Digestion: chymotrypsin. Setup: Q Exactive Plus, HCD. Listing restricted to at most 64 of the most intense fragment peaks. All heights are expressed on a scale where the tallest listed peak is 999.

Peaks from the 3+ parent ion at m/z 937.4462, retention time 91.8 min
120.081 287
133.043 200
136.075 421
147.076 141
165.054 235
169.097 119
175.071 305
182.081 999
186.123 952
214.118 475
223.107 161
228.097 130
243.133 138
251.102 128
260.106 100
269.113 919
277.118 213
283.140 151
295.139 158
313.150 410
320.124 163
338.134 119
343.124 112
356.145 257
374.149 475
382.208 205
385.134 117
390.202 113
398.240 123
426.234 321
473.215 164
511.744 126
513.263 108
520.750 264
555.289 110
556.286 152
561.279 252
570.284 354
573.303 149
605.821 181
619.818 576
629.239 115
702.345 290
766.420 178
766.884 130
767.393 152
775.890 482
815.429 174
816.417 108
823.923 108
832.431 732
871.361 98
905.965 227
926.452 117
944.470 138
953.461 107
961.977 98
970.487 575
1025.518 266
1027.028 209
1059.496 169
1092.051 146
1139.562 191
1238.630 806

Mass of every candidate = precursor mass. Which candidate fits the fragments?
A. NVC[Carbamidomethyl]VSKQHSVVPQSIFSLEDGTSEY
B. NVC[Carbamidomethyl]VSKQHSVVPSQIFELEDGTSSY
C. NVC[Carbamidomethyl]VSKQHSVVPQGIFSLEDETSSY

Best fit: B
A count of matched b and y ions gives 14 for A, 19 for B and 13 for C.

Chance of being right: 99%
Identified fragments: [(182.08, "y(1)"), (186.12, "a(2)"), (269.11, "y(2)"), (1238.63, "b(11)"), (832.43, "b(15)²⁺"), (619.82, "b(11)²⁺"), (970.49, "b(17)²⁺"), (775.89, "b(14)²⁺"), (214.12, "b(2)"), (374.15, "b(3)"), (136.08, "immonium Y"), (313.15, "int PSQ"), (570.28, "b(10)²⁺"), (426.23, "int PSQI"), (175.07, "int SS"), (702.35, "int PSQIFE"), (120.08, "immonium F"), (520.75, "b(9)²⁺"), (356.15, "y(3)"), (561.28, "b(10)-H2O²⁺"), (905.97, "b(16)²⁺"), (277.12, "int FE"), (1027.03, "b(18)²⁺"), (133.04, "immonium C(cam)"), (1139.56, "b(10)"), (473.22, "b(4)"), (295.14, "int PSQ-H2O"), (573.30, "int PSQIF"), (147.08, "int SS-CO"), (243.13, "int EL"), (766.88, "b(14)-H2O²⁺"), (251.10, "y(2)-H2O"), (511.74, "b(9)-H2O²⁺"), (338.13, "y(3)-H2O"), (629.24, "y(6)"), (390.20, "int IFE"), (823.92, "b(15)-NH3²⁺"), (953.46, "b(8)"), (260.11, "int VC[Carbamidomethyl]"), (961.98, "b(17)-NH3²⁺"), (871.36, "y(8)")]